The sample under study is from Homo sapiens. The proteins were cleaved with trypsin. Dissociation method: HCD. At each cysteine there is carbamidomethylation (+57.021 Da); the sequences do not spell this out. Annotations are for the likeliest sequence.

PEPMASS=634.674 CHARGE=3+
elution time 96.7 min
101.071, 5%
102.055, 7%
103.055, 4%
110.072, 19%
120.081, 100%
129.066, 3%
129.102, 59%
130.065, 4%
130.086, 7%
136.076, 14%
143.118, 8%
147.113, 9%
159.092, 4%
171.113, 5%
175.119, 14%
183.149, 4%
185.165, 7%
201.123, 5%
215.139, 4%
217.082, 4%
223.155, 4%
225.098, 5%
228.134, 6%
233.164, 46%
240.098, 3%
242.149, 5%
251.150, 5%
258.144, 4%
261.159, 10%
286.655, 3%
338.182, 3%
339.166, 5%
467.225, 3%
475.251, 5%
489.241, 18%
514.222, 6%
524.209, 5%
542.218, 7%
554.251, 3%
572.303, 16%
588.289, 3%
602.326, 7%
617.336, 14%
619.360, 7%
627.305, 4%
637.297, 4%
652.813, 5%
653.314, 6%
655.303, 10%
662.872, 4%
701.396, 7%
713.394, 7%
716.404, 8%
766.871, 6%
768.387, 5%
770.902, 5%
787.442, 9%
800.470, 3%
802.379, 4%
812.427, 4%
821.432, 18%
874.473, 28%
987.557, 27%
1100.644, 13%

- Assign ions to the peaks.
  175.119 -> y1 +R; 489.241 -> y4 +GQE; 617.336 -> y5 +K; 716.404 -> y6 +V; 787.442 -> y7 +A; 874.473 -> y8 +S; 987.557 -> y9 +L; 1100.644 -> y10 +L; 619.360 -> y11(2+) +H; 662.872 -> y12(2+) +S; 713.394 -> y13(2+) +T; 770.902 -> y14(2+) +D; 821.432 -> y15(2+) +T; 261.159 -> b2 +FL; 802.379 -> b7; 812.427 -> y15-18(2+); 233.164 -> a2; 143.118 -> int(AV-28); 171.113 -> int(AV); 201.123 -> int(LS); 215.139 -> int(LT); 217.082 -> int(TD); 223.155 -> int(HL-28); 225.098 -> int(SH); 251.150 -> int(HL); 258.144 -> int(SAV); 338.182 -> int(SHL); 101.071 -> imm Q; 102.055 -> imm E; 110.072 -> imm H; 120.081 -> imm F

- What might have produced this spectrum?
  FLTDTSHLLSAVKGQER (prob. 0.99)

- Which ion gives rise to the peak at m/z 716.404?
  m/z 716.404, ion y6, the last 6 residues (VKGQER), charge 1+.